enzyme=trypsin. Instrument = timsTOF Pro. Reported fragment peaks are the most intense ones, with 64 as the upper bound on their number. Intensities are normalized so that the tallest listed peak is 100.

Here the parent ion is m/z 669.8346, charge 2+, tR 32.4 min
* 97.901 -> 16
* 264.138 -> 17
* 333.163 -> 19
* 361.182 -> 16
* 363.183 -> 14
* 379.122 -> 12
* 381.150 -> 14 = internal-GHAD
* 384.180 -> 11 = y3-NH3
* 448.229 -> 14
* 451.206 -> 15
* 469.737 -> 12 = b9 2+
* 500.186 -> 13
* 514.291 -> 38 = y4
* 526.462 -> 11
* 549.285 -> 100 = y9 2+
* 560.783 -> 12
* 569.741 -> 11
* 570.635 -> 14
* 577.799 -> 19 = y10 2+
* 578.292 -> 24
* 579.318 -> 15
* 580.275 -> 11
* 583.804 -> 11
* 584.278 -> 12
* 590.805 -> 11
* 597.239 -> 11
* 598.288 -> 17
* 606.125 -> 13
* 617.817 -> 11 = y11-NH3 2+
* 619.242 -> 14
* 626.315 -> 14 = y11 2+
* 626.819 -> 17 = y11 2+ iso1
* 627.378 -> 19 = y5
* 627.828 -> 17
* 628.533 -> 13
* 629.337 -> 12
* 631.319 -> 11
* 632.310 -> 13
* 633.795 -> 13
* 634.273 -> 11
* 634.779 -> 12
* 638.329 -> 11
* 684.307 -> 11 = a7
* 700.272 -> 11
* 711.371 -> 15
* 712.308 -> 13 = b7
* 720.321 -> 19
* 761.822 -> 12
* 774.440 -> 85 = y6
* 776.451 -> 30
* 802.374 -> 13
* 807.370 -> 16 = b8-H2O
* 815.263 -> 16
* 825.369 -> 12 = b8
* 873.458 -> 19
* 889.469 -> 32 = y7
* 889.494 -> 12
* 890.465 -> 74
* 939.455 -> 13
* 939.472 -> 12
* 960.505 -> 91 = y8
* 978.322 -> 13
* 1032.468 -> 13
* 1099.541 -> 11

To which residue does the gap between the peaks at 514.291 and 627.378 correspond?
The two peaks differ by 113.087; this matches leucine or isoleucine (L/I), residue mass 113.084.

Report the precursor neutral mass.
By the relation M = (m/z − 1.00728) × 2, M is 1337.655 Da.

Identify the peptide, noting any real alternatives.
SPGHADFILPER (99%)

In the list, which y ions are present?
y4, y5, y6, y7, y8, y9, y10 and y11.

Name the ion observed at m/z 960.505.
m/z 960.505: y8, the last 8 residues (ADFILPER), charge 1+.

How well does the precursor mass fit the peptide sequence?
Compared with the calculated m/z (669.8437), the error amounts to -13.5 ppm.

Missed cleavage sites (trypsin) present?
It has none.